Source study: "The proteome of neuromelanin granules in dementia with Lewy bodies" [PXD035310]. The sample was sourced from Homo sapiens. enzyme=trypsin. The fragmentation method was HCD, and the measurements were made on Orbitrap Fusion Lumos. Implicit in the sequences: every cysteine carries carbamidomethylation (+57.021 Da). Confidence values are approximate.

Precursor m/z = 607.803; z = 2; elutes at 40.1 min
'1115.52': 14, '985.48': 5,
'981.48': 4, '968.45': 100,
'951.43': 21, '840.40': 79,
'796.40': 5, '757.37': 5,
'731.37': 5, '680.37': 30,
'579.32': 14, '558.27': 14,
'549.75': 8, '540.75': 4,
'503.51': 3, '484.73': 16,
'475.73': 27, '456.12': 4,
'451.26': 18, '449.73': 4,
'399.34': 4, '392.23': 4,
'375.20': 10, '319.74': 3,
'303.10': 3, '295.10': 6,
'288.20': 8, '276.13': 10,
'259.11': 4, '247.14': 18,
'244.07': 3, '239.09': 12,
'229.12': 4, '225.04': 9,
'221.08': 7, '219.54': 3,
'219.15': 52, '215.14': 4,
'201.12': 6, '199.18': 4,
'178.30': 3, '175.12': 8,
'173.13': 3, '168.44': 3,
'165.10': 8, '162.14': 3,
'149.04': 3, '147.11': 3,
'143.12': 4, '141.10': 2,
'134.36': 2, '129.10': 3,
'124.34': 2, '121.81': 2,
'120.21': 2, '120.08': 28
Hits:
1) VFQCTQYIR (0.99)
Molecular formula: C54H83N15O15S | Share of listed intensity explained: 75% | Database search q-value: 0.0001 | Protein match: Tyrosine 3-monooxygenase (TH, P07101) | Location: 338-346 | Species: Homo sapiens | Residues the ladder does not order: none
Annotated peaks: 120.08 [Imm-F]; 175.12 [y1]; 219.15 [a2]; 247.14 [b2]; 276.13 [internal-FQ]; 288.20 [y2]; 375.20 [b3]; 451.26 [y3]; 475.73 [y7-H2O²⁺]; 484.73 [y7²⁺]; 549.75 [y8-NH3²⁺]; 558.27 [y8²⁺]; 579.32 [y4]; 680.37 [y5]; 840.40 [y6]; 951.43 [y7-NH3]; 968.45 [y7]; 1115.52 [y8]